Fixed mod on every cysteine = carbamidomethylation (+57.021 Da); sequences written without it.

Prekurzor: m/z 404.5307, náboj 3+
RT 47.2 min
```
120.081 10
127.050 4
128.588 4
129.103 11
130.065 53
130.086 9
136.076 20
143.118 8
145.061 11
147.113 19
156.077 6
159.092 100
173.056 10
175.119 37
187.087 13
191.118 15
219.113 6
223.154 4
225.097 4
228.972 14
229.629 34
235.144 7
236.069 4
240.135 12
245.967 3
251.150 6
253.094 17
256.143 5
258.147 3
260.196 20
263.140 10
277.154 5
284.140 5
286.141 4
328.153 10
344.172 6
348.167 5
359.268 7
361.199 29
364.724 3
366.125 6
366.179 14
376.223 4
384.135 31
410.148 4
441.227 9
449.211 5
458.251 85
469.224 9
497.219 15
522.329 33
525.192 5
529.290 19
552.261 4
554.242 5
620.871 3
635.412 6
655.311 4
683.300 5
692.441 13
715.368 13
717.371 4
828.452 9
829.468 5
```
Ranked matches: {"MDHLWAPWR": 0.99}
Mods: none
Chemical formula: C57H78N16O12S
Calculated monoisotopic mass: 1210.5706 Da
Error: -0.3 ppm
Precursor neutral mass: 1210.570 Da
Fragment matches:
```
120.081 10 = n/a
127.050 4 = n/a
128.588 4 = n/a
129.103 11 = n/a
130.065 53 = n/a
130.086 9 = n/a
136.076 20 = n/a
143.118 8 = n/a
145.061 11 = n/a
147.113 19 = n/a
156.077 6 = n/a
159.092 100 = imm. W
173.056 10 = n/a
175.119 37 = y1
187.087 13 = n/a
191.118 15 = n/a
219.113 6 = n/a
223.154 4 = int. HL-CO
225.097 4 = int. DH-CO
228.972 14 = n/a
229.629 34 = y3++
235.144 7 = n/a
236.069 4 = n/a
240.135 12 = n/a
245.967 3 = n/a
251.150 6 = int. HL
253.094 17 = int. DH
256.143 5 = int. PW-CO
258.147 3 = n/a
260.196 20 = n/a
263.140 10 = n/a
277.154 5 = n/a
284.140 5 = int. PW
286.141 4 = n/a
328.153 10 = n/a
344.172 6 = y2-NH3
348.167 5 = n/a
359.268 7 = n/a
361.199 29 = y2
364.724 3 = n/a
366.125 6 = b3-H2O
366.179 14 = int. DHL
376.223 4 = n/a
384.135 31 = b3
410.148 4 = n/a
441.227 9 = y3-NH3
449.211 5 = n/a
458.251 85 = y3
469.224 9 = a4
497.219 15 = b4
522.329 33 = n/a
525.192 5 = n/a
529.290 19 = y4
552.261 4 = int. DHLW
554.242 5 = n/a
620.871 3 = n/a
635.412 6 = n/a
655.311 4 = n/a
683.300 5 = b5
692.441 13 = n/a
715.368 13 = y5
717.371 4 = n/a
828.452 9 = y6
829.468 5 = n/a
```

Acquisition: Experimental condition: organism: Metallosphaera javensis; material: whole cells; treatment: none (host monoculture). Digest: trypsin. For these measurements the instrument was Orbitrap Exploris 480 and fragmentation was done by HCD.